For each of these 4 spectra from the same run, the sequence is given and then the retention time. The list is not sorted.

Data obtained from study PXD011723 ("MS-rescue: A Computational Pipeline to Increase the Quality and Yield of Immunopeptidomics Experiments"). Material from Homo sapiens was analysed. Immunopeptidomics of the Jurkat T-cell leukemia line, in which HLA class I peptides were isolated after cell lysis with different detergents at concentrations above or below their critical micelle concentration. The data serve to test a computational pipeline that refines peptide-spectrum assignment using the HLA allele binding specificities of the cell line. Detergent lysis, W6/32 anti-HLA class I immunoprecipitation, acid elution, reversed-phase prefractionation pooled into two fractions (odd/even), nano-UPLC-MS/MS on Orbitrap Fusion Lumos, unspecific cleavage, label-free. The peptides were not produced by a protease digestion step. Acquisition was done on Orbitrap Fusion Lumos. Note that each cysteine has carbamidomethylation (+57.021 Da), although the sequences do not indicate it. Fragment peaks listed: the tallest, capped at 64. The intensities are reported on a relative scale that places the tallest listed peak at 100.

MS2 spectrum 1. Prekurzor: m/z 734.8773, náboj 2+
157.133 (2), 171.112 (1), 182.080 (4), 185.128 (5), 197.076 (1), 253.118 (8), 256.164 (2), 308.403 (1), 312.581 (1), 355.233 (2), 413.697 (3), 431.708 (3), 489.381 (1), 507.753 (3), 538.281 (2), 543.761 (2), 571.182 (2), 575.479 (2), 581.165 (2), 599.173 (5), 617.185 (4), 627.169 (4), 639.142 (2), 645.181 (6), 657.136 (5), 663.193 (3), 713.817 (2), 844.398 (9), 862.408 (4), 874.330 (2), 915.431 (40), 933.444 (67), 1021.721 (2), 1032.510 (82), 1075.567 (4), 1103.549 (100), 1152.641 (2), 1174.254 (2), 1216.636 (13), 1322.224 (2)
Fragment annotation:
y_1 182.080
y_2 253.118
b_7 862.408
b_7^2 431.708
b_8 933.444
b_9 1032.510
b_10 1103.549
b_11 1216.636
b_7-H2O 844.398
b_8-H2O 915.431
b_9-H2O^2 507.753
b_10-NH3^2 543.761
b_11-CH4SO 1152.641
int. AL-CO 157.133
int. AV 171.112
int. AL 185.128
int. ALA 256.164
int. AVAL 355.233
Best match: RLM(+15.99)NETTAVALAY (prob. 99%)
RT: 59.4 min

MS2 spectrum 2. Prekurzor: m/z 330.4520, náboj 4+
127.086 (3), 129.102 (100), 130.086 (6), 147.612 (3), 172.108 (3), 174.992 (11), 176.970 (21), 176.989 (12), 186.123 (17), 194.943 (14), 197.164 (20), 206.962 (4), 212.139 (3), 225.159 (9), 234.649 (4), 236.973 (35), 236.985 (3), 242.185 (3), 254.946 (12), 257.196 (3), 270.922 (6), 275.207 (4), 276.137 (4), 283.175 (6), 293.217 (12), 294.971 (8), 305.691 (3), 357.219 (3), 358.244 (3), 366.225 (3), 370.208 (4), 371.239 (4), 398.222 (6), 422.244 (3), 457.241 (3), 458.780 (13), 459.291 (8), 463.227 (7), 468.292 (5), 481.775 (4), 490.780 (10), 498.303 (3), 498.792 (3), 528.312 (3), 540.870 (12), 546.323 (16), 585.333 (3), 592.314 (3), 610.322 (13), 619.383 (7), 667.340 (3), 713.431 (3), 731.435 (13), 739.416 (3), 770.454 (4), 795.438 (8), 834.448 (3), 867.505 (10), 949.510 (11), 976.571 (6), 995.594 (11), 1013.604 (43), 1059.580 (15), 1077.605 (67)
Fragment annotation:
y_2 275.207
y_3 422.244
y_5 610.322
y_7 795.438
y_7^2 398.222
y_9^2 490.780
y_10 1077.605
b_2 242.185
y_1-H2O 129.102
y_1-NH3 130.086
y_2-H2O 257.196
y_3-CH4SO 358.244
y_4-CH4SO 459.291
y_5-CH4SO 546.323
y_5-H2O 592.314
y_7-CH4SO 731.435
y_7-CH4SO^2 366.225
y_9-CH4SO^2 458.780
y_9-H2O^2 481.775
y_10-CH4SO 1013.604
b_2-NH3 225.159
int. PGK 283.175
int. GKGK 371.239
int. PGKGK 468.292
Best match: KLPGKGKSTM(+15.99)KK (prob. 99%)
RT: 20.1 min

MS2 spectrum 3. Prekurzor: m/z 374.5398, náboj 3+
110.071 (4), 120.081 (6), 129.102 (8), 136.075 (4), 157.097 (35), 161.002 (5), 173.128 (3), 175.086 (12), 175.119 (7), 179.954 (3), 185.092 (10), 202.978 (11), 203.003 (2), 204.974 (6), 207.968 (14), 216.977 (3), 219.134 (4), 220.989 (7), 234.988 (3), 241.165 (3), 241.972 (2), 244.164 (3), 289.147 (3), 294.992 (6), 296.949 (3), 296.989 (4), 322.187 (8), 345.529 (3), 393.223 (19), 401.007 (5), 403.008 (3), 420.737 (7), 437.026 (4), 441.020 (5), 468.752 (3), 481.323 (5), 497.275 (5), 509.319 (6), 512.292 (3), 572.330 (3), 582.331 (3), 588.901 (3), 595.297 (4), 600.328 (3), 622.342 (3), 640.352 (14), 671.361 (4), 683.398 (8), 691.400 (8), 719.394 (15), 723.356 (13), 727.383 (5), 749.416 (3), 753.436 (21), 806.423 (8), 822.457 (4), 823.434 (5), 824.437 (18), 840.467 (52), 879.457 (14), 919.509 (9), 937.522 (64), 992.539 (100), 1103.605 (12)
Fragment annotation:
y_2 219.134
y_4 512.292
y_5 640.352
y_6 753.436
y_7 840.467
y_7^2 420.737
y_8 937.522
y_9^3 345.529
b_2 185.092
y_5-H2O 622.342
y_7-H2O 822.457
y_7-NH3 823.434
y_8-H2O 919.509
a_2 157.097
int. PSLQR 582.331
int. PSLQRH 719.394
Imm-H 110.071
Best match: SPPSLQRHSL (prob. 99%)
RT: 34.2 min

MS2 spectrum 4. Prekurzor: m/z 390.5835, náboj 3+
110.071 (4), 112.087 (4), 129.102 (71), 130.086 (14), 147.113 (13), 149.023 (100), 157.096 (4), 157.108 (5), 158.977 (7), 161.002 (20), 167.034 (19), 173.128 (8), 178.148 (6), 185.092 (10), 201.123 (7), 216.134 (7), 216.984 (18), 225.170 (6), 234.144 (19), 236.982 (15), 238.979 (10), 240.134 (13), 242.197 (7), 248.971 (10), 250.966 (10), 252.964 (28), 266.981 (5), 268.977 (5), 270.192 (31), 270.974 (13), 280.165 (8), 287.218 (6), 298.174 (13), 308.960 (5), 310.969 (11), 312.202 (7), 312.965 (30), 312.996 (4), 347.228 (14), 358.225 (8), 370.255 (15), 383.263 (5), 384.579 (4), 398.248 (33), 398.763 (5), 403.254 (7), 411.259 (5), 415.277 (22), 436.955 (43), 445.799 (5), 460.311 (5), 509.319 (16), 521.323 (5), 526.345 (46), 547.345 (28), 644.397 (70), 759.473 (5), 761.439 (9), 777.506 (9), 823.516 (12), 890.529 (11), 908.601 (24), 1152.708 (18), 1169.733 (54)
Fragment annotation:
y_1 147.113
y_2 234.144
y_3 347.228
y_4 460.311
y_5 547.345
y_6 644.397
b_2 270.192
b_3 398.248
b_4 526.345
b_5^2 312.202
b_7 823.516
y_1-H2O 129.102
y_1-NH3 130.086
y_2-H2O 216.134
b_4-NH3 509.319
b_7-H2O^2 403.254
a_2 242.197
a_3 370.255
p-H2O^3 384.579
p 1169.733
int. PSL-H2O 280.165
int. PSL 298.174
int. PSLL 411.259
Imm-R-NH3 112.087
Best match: RLQKPSLLSK (prob. 99%)
RT: 32.2 min